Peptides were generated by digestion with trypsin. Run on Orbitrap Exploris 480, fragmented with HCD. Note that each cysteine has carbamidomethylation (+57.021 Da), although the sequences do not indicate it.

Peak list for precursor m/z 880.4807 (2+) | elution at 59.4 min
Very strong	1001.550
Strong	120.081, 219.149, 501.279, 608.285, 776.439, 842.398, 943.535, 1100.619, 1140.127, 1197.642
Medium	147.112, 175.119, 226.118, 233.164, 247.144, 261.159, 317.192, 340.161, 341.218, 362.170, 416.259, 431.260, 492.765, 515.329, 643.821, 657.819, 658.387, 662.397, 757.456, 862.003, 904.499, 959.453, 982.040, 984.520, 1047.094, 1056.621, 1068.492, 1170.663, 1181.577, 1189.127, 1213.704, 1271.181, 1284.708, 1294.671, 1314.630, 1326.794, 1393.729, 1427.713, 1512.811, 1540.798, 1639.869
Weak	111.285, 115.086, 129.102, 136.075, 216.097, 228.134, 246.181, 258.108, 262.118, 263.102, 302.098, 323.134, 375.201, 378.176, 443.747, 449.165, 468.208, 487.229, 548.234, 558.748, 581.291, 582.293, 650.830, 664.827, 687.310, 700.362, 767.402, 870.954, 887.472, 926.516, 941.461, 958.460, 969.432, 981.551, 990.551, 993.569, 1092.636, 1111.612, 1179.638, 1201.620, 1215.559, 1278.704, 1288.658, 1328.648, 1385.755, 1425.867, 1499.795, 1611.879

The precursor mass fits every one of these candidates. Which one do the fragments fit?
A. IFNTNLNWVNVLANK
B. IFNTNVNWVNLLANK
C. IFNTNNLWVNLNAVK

C
b and y ions matched to peaks: 10 for A, 7 for B and 13 for C.

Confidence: very strong
Marked peaks: 120.08 = immonium F | 129.10 = y1-H2O | 147.11 = y1 | 233.16 = a2 | 246.18 = y2 | 261.16 = b2 | 375.20 = b3 | 431.26 = y4 | 658.39 = y6 | 687.31 = b6-NH3 | 757.46 = y7 | 926.52 = y8-NH3 | 943.54 = y8 | 1056.62 = y9 | 1170.66 = y10 | 1284.71 = y11 | 1385.76 = y12 | 1499.80 = y13